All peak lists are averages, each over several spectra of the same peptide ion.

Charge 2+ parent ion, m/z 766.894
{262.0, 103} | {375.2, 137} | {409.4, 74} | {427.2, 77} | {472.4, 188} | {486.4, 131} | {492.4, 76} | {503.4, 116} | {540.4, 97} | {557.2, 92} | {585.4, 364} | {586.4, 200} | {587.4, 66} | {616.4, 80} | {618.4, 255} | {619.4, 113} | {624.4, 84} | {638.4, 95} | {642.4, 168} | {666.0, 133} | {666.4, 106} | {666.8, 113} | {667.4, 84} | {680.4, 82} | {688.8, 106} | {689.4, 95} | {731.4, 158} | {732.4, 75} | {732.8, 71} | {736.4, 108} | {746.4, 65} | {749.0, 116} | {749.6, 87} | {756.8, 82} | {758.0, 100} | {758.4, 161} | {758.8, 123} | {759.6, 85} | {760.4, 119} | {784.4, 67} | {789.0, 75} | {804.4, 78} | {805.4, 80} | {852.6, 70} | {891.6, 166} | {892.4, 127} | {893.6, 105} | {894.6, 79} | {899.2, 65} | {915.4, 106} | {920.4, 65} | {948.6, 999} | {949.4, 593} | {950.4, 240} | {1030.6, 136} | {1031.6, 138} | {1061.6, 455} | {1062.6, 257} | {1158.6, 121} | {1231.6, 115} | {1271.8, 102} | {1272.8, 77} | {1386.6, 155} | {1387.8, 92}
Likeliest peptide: AMVGLLGC(+57.02)LDQLDK
Estimated probability: 99%
Modified residues: carbamidomethylation on C8; Formula: C65H113N17O21S2; Theoretical neutral mass: 1531.7738 Da; Residues whose order the peaks leave open: A1-M2, G4-L5
Identified fragments:
  262.0 y2
  375.2 y3
  503.4 y4
  618.4 y5
  731.4 y6
  891.6 y7
  948.6 y8
  1061.6 y9
  1231.6 y11
  616.4 y11++
  666.0 y12++
  472.4 b5
  585.4 b6
  642.4 b7
  915.4 b9
  1030.6 b10
  1158.6 b11
  1271.8 b12
  1386.6 b13
  486.4 y4-NH3
  624.4 b7-H2O
  784.4 b8-H2O
  758.0 prec-H2O++
  619.4 y5 isotope
  732.4 y6 isotope
  949.4 y8 isotope
  1062.6 y9 isotope
  1272.8 b12 isotope

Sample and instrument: Organism of origin: Danio rerio. Ions fragmented via CID. Fragments were measured at unit resolution, so match them within 0.5 m/z.